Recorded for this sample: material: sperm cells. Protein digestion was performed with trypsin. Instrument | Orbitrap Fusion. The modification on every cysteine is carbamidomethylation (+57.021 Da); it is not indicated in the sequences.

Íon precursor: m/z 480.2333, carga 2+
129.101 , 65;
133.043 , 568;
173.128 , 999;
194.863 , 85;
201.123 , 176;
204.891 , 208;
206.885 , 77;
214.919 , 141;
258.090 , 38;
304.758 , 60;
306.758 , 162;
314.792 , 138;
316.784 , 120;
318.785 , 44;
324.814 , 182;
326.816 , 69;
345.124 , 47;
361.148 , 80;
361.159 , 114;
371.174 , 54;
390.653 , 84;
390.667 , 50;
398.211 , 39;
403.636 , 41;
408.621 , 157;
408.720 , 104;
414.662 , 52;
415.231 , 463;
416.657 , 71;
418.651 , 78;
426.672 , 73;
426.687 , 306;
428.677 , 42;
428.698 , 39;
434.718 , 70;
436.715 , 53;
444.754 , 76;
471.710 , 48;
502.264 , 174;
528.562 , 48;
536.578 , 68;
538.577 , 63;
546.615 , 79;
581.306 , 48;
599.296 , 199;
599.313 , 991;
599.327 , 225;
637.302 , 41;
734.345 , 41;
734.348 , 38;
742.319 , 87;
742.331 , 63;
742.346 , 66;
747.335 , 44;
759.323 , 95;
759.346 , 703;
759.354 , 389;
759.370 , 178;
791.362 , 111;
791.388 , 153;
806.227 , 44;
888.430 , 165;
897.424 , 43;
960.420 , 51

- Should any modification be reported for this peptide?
  No reportable modification.

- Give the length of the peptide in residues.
  Peptide length = 9 residues.

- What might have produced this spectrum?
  {"SICPSPGNK": "99%"}

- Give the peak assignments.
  [(129.10, "y(1)-H2O"), (133.04, "imm(C(cam))"), (173.13, "a(2)"), (201.12, "b(2)"), (258.09, "int CP"), (345.12, "int CPS"), (361.16, "b(3)"), (371.17, "y(7)-H2O++"), (398.21, "y(4)-NH3"), (415.23, "y(4)"), (436.72, "y(8)++"), (502.26, "y(5)"), (581.31, "y(6)-H2O"), (599.31, "y(6)"), (742.32, "y(7)-NH3"), (759.35, "y(7)")]

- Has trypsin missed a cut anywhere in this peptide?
  None.